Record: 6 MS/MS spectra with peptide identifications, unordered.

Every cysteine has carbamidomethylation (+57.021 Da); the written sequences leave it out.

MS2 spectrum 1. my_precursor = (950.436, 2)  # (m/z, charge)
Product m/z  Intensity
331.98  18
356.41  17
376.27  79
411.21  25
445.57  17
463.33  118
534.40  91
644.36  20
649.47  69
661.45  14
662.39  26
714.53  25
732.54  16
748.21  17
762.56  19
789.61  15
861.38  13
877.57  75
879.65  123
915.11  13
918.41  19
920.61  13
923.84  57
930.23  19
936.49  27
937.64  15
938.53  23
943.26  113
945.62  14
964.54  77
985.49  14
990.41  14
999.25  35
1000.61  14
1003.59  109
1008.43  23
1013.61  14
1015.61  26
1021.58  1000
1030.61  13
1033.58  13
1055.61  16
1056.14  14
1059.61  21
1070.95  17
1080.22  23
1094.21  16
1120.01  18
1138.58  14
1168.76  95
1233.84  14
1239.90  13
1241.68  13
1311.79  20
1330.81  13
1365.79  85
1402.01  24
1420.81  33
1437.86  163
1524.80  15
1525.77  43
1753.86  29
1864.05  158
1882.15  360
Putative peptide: ELEAFAAFGSDLDASTQK
ID confidence: secure
Ion assignments:
1021.58	y(10)
1437.86	b(14)
879.65	b(8)
463.33	y(4)
1003.59	y(10)-H2O
1168.76	y(11)
534.40	y(5)
376.27	y(3)
964.54	y(9)
877.57	y(8)
649.47	y(6)
1420.81	b(14)-NH3
1753.86	b(17)
936.49	b(9)
714.53	b(7)-H2O
644.36	b(6)-NH3
1524.80	b(15)
937.64	b(9) isotope
1138.58	b(11)
661.45	b(6)

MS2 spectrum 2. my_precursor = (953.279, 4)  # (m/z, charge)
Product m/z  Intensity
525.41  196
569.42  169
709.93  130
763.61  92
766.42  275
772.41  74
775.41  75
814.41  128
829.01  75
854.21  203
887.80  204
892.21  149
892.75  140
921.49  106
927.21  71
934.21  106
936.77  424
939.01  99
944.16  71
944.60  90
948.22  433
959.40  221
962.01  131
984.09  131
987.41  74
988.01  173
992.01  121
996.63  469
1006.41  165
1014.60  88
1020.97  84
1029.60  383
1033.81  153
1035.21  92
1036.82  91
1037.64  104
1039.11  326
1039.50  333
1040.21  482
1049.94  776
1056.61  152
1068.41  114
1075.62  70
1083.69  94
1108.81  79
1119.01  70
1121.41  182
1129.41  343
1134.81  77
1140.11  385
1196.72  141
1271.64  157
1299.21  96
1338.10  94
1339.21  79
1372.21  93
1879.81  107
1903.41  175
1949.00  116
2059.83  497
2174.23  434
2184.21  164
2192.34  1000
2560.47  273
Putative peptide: LPTILTALLISNPAISDEADNLVVEVAQHLGDNVVR
ID confidence: probable
Ion assignments:
2192.34	y(20)
1049.94	b(10)
996.63	y(28)^3+
936.77	b(9)
1140.11	y(21)^2+
1129.41	y(32)^3+
1039.50	y(19)^2+
2560.47	y(24)
1196.72	y(22)^2+
921.49	y(26)^3+
1037.64	y(9)
1338.10	y(25)^2+
1108.81	y(10)
772.41	y(7)
1119.01	b(11)-H2O

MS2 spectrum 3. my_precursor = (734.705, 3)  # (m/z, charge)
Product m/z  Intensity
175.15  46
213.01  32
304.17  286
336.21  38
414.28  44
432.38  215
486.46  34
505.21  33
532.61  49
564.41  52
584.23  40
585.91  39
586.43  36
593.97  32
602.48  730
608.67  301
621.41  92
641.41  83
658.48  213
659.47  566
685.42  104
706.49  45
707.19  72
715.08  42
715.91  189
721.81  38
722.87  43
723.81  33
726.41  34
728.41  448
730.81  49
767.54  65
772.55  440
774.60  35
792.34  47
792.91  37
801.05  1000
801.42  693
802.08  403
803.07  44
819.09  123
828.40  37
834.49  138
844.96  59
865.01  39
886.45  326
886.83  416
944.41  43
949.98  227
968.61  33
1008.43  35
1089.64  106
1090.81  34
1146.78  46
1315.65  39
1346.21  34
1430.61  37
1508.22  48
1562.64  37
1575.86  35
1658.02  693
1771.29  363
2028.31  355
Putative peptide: MPSAVGYQPTLAVDLGGLQER
ID confidence: secure
Ion assignments:
801.05	b(16)^2+
602.48	y(5)
1658.02	b(17)
659.47	y(6)
772.55	y(7)
2028.31	b(20)
886.45	b(18)^2+
608.67	b(12)^2+
304.17	y(2)
949.98	b(19)^2+
432.38	y(3)
658.48	b(13)^2+
715.91	b(14)^2+
834.49	b(8)
641.41	y(6)-H2O
707.19	b(14)-H2O^2+
564.41	b(11)-H2O^2+
175.15	y(1)
706.49	b(7)
414.28	y(3)-H2O
944.41	y(18)^2+
585.91	y(11)^2+
486.46	b(5)
968.61	y(9)-H2O

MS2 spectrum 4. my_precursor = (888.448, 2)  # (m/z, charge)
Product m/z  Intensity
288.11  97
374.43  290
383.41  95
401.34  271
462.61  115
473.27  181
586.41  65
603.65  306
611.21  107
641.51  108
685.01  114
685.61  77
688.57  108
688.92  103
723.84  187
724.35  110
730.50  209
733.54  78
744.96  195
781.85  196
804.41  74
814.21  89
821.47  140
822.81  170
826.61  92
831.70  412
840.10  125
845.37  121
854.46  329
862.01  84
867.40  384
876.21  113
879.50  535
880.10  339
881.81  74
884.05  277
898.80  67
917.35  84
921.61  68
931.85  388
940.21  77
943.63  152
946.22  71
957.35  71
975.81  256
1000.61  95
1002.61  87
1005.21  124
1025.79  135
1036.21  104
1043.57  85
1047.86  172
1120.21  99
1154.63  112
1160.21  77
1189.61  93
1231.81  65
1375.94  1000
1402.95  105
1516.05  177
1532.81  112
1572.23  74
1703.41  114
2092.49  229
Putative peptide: LTDAPTMDVVEMVLGGK
ID confidence: secure
Ion assignments:
1375.94	y(13)
879.50	p-H2O^2+
931.85	y(9)
374.43	y(4)
401.34	b(4)
730.50	b(7)
781.85	y(15)^2+
473.27	y(5)
1516.05	b(14)
1025.79	b(10)-H2O
845.37	b(8)
1154.63	b(11)-H2O
724.35	y(14)^2+
688.57	y(13)^2+
1402.95	b(13)
383.41	b(4)-H2O
1043.57	b(10)
733.54	y(7)
586.41	y(6)-H2O

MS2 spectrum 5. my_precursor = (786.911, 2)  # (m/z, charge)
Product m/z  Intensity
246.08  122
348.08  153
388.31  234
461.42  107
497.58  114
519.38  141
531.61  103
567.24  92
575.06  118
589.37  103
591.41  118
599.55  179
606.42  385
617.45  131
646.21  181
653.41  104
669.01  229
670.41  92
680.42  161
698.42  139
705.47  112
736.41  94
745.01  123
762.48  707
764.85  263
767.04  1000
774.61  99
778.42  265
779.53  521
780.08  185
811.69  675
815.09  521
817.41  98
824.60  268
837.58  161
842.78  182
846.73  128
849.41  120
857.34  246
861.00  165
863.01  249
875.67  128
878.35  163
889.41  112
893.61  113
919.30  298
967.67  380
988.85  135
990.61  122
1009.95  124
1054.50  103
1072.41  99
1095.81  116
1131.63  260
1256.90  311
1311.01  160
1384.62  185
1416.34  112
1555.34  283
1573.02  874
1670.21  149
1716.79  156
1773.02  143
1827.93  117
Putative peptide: SALGANAILGVSMAAAR
ID confidence: secure
Ion assignments:
762.48	y(8)
811.69	b(9)
606.42	y(6)
967.67	b(11)
1256.90	b(14)
388.31	y(4)
680.42	b(8)-H2O
519.38	y(5)
698.42	b(8)
875.67	y(9)
705.47	y(7)
589.37	y(6)-NH3

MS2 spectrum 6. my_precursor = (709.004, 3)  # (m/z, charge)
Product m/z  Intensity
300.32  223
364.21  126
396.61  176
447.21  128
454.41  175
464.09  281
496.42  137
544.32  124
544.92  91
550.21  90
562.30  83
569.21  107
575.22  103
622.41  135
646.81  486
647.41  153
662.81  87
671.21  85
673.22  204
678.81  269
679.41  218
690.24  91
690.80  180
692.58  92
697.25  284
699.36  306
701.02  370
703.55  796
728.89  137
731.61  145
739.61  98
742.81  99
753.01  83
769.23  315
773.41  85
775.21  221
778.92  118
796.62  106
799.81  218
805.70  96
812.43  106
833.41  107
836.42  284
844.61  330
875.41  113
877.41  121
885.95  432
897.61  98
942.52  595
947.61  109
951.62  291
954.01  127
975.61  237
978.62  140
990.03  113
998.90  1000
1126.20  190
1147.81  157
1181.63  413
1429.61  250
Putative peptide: KIIVDTYGGQGSHGGGCFSGK
ID confidence: secure
Ion assignments:
998.90	y(20)^2+
942.52	y(19)^2+
646.81	y(14)^2+
885.95	y(18)^2+
844.61	b(17)^2+
769.23	y(8)
836.42	y(17)^2+
678.81	b(13)^2+
454.41	b(4)
778.92	y(16)^2+
990.03	b(20)^2+ or y(20)-H2O^2+
947.61	b(9)
833.41	b(7)
569.21	b(5)

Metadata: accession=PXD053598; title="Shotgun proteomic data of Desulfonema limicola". Source species: Desulfonema limicola str. Jadebusen. Enzyme used for proteolysis: trypsin. The experiment used Bruker Daltonics amaZon series as its mass spectrometer. Fragment tolerance: 0.5 m/z.